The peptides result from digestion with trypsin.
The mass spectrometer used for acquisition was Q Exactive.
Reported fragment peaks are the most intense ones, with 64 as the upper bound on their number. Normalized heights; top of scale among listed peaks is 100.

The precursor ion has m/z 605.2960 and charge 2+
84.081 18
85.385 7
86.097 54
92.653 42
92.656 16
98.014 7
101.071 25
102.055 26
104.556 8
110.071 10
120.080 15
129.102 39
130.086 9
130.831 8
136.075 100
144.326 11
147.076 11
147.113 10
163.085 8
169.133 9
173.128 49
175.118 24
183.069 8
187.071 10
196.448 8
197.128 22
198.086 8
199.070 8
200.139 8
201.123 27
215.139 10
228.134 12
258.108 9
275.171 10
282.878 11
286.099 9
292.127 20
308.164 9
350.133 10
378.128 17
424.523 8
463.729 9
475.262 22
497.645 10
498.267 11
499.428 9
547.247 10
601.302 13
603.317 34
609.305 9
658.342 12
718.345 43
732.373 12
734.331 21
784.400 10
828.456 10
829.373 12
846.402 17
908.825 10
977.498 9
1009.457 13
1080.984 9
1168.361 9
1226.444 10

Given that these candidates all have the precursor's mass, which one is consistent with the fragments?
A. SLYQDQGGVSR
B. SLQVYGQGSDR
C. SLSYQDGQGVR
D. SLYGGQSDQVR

A, namely SLYQDQGGVSR. The number of matched b and y ions is 7 for A, 3 for B, 3 for C and 5 for D.

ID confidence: 99%
Fragment matches: 175.12 [y1] | 475.26 [y5] | 603.32 [y6] | 718.35 [y7] | 846.40 [y8] | 1009.46 [y9] | 201.12 [b2] | 829.37 [y8-17] | 173.13 [a2] | 86.10 [Imm-L/I] | 101.07 [Imm-Q] | 136.08 [Imm-Y]